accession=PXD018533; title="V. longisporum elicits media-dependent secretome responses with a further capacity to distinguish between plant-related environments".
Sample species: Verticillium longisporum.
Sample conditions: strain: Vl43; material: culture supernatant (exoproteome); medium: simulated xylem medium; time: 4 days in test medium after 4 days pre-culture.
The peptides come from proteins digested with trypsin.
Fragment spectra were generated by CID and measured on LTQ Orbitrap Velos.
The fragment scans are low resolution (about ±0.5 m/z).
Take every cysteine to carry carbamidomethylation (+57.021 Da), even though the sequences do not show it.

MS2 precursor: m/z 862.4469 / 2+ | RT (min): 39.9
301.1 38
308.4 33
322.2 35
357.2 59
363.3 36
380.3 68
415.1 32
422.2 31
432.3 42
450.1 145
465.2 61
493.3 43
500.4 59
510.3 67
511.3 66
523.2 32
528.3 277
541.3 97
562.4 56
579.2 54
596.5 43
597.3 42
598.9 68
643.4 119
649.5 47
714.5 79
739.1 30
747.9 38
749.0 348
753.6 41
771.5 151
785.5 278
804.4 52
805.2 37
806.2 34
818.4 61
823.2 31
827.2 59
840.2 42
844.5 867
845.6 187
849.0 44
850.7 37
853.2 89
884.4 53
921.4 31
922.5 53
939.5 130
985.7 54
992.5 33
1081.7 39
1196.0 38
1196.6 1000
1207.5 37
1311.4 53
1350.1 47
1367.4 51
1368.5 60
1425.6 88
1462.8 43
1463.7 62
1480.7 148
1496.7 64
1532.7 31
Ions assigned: 357.2 (y3), 493.3 (y9++), 510.3 (b6-H2O), 528.3 (b6), 541.3 (y10-H2O++), 597.3 (a7), 598.9 (y11++), 643.4 (y5), 714.5 (y6), 749.0 (y15++), 785.5 (y7), 823.2 (b9-NH3), 853.2 (prec-H2O++), 884.4 (y8), 921.4 (b10-H2O), 922.5 (b10-NH3), 939.5 (b10), 985.7 (y9), 992.5 (b11-H2O), 1196.6 (y11), 1207.5 (b13-NH3), 1425.6 (y14), 1462.8 (b15-H2O), 1463.7 (b15-NH3), 1480.7 (b15), 1496.7 (y15)
Ranked matches: {"LNAGGDPNTVAAE(me)E(me)LPK": "90%"}
Modified residues: methylation on E13 and methylation on E14
Chemical formula: C74H122N20O27
Theoretical neutral mass: 1722.8788 Da
Precursor mass error: +0.2 ppm
Share of listed intensity explained: 54%
Bond coverage: 10 of 16